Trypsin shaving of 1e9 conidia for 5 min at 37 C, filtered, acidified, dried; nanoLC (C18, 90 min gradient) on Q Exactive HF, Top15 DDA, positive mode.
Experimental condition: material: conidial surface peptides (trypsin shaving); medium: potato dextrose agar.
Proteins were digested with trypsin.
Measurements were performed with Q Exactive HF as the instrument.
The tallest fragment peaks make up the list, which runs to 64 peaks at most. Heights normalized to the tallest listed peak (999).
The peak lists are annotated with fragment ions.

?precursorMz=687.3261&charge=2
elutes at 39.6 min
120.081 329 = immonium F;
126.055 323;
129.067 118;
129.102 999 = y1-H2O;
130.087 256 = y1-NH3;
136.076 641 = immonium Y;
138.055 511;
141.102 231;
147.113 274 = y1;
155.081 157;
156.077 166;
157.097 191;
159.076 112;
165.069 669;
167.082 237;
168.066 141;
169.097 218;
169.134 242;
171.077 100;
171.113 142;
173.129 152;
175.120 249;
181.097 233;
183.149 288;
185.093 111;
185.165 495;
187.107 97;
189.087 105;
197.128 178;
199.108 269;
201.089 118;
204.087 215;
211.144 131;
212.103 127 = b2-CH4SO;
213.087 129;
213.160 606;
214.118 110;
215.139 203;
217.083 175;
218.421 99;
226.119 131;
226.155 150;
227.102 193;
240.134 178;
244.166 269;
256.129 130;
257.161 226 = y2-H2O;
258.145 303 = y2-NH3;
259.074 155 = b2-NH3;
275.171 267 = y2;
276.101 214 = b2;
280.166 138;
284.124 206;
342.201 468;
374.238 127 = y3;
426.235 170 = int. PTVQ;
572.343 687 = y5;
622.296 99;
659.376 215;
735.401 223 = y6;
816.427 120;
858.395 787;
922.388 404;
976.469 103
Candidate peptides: {"M(ox)QSEFYPTVQK": "99%"}
Modified residues: oxidation on M1
Chemical formula: C61H92N14O20S
Calculated mass: 1372.6333 Da
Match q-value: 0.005
Observed mass: 1372.638 Da